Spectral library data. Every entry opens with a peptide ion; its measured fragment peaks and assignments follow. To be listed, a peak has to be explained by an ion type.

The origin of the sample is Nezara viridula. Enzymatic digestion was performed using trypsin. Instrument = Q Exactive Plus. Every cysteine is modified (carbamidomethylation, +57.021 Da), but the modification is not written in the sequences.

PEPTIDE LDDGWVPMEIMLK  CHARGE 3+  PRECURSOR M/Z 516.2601
129.1019/41.5 = y1-H2O
130.0861/23.6 = y1-NH3
147.1123/65.7 = y1
159.0912/37.9 = imm. W
260.1963/13.7 = y2
431.2310/100.0 = y7++
559.2485/17.8 = a5
587.2452/16.6 = b5
633.3568/22.1 = y5
764.4050/41.6 = y6
861.4526/98.5 = y7
Assignment confidence: 0.99